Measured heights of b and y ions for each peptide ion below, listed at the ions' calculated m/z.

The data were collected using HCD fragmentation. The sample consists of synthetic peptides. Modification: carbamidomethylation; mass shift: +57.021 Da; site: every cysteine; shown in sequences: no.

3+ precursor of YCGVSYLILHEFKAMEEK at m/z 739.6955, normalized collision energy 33
-----
947.493 (100) <y16 2+>
869.448 (53) <y14 2+>
1148.541 (45) <y9>
324.101 (44) <b2>
1261.625 (32) <y10>
147.113 (30) <y1>
1011.482 (29) <y8>
1027.508 (28) <y17 2+>
882.439 (27) <y7>
381.123 (25) <b3>
744.400 (24) <y12 2+>
574.774 (19) <y9 2+>
607.276 (19) <y5>
687.858 (18) <y11 2+>
276.155 (17) <y2>
825.932 (16) <y13 2+>
1374.709 (16) <y11>
536.238 (14) <y4>
631.316 (14) <y10 2+>
735.371 (14) <y6>
918.982 (13) <y15 2+>
405.198 (6) <y3>
203.103 (5) <y3 2+>
480.191 (5) <b4>
1737.888 (4) <y14>
-----

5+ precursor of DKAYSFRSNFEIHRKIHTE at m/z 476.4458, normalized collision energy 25
-----
517.299 (100) <y8 2+>
535.257 (79) <b9 2+>
460.757 (57) <y7 2+>
634.331 (55) <y15 3+>
148.060 (48) <y1>
581.820 (40) <y9 2+>
608.791 (36) <b10 2+>
345.202 (31) <y8 3+>
673.312 (29) <b11 2+>
556.297 (24) <y13 3+>
605.320 (24) <y14 3+>
249.108 (14) <y2>
437.239 (14) <y10 3+>
244.129 (10) <b2>
478.230 (10) <b4>
688.685 (10) <y16 3+>
315.166 (7) <b3>
434.719 (7) <b7 2+>
627.324 (5) <b15 3+>
392.227 (2) <y6 2+>
449.211 (2) <b11 3+>
-----

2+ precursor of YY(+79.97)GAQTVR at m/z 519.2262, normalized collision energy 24
-----
631.352 (100) <y6>
407.100 (51) <b2>
874.382 (41) <y7>
375.235 (17) <y3>
503.294 (15) <y4>
175.119 (9) <y1>
464.122 (9) <b3>
535.159 (9) <b4>
574.331 (7) <y5>
274.187 (5) <y2>
663.217 (5) <b5>
863.333 (2) <b7>
-----

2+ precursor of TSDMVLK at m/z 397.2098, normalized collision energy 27
-----
692.365 (100) <y6>
605.333 (83) <y5>
260.197 (46) <y2>
147.113 (30) <y1>
189.087 (29) <b2>
490.306 (29) <y4>
359.265 (16) <y3>
304.114 (9) <b3>
435.154 (3) <b4>
534.223 (3) <b5>
346.686 (2) <y6 2+>
-----

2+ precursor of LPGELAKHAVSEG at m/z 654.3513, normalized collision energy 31
-----
597.809 (100) <y12 2+>
508.798 (25) <b10 2+>
798.410 (25) <y8>
616.835 (17) <b12 2+>
397.208 (15) <b4>
292.114 (14) <y3>
1097.559 (13) <y11>
552.314 (12) <b11 2+>
459.264 (9) <b9 2+>
549.283 (9) <y11 2+>
599.278 (9) <y6>
911.495 (9) <y9>
211.144 (8) <b2>
1016.589 (8) <b10>
917.520 (6) <b9>
727.373 (5) <y7>
581.329 (4) <b6>
1194.611 (4) <y12>
205.082 (3) <y2>
268.166 (3) <b3>
391.182 (3) <y4>
510.292 (3) <b5>
709.424 (3) <b7>
456.251 (2) <y9 2+>
1040.537 (2) <y10>
520.772 (1) <y10 2+>
-----

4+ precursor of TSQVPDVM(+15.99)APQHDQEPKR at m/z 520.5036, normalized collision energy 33
-----
555.267 (100) <y14 3+>
567.786 (46) <y9 2+>
603.305 (29) <y10 2+>
676.822 (23) <y11 2+>
783.870 (23) <y13 2+>
726.357 (19) <y12 2+>
832.396 (19) <y14 2+>
317.146 (16) <b3>
400.267 (16) <y3>
175.119 (15) <y1>
772.395 (15) <y6>
455.230 (14) <y7 2+>
657.368 (14) <y5>
189.087 (11) <b2>
416.214 (11) <b4>
727.362 (10) <b7>
909.454 (10) <y7>
1134.565 (9) <y9>
588.290 (5) <y15 3+>
484.574 (4) <y12 3+>
529.309 (3) <y4>
1205.602 (3) <y10>
378.860 (2) <y9 3+>
628.294 (2) <b6>
775.849 (2) <b14 2+>
1037.512 (2) <y8>
200.637 (1) <y3 2+>
386.701 (1) <y6 2+>
-----

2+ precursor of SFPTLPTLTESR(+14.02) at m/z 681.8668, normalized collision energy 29
-----
817.441 (100) <y7>
564.817 (48) <y10 2+>
1128.626 (17) <y10>
930.525 (12) <y8>
409.224 (9) <y7 2+>
465.766 (9) <y8 2+>
1031.573 (8) <y9>
235.108 (5) <b2>
506.257 (4) <y4>
720.389 (4) <y6>
276.167 (3) <y2>
189.135 (2) <y1>
433.208 (2) <b4>
546.292 (2) <b5>
619.341 (1) <y5>
-----

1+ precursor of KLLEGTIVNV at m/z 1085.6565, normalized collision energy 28
-----
854.535 (100) <b8>
755.466 (83) <b7>
968.578 (37) <b9>
642.382 (29) <b6>
484.313 (21) <b4>
844.477 (10) <y8>
355.270 (6) <b3>
541.334 (6) <b5>
731.393 (5) <y7>
-----

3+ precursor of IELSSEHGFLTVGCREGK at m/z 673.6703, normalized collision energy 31
-----
888.939 (100) <y16 2+>
243.134 (68) <b2>
832.396 (59) <y15 2+>
953.460 (42) <y17 2+>
706.330 (29) <y6>
680.843 (21) <y12 2+>
788.880 (17) <y14 2+>
906.446 (16) <y8>
805.398 (14) <y7>
1223.620 (11) <y11>
147.113 (6) <y1>
745.364 (6) <y13 2+>
1019.530 (6) <y9>
403.203 (5) <y7 2+>
612.314 (5) <y11 2+>
1000.473 (5) <b9>
1166.599 (5) <y10>
204.134 (4) <y2>
356.218 (4) <b3>
453.727 (4) <y8 2+>
649.309 (4) <y5>
908.438 (4) <b16 2+>
353.669 (2) <y6 2+>
443.250 (2) <b4>
489.278 (2) <y4>
510.269 (2) <y9 2+>
843.917 (2) <b15 2+>
853.405 (2) <b8>
1113.557 (2) <b10>
1214.605 (2) <b11>
1360.679 (2) <y12>
333.177 (1) <y3>
659.325 (1) <b6>
936.949 (1) <b17 2+>
-----

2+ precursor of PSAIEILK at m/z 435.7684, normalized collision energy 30
-----
773.477 (100) <y7>
686.445 (44) <y6>
147.113 (38) <y1>
498.256 (33) <b5>
260.197 (25) <y2>
185.092 (23) <b2>
502.324 (17) <y4>
611.340 (15) <b6>
373.281 (14) <y3>
256.129 (13) <b3>
615.408 (12) <y5>
369.213 (8) <b4>
724.424 (1) <b7>
-----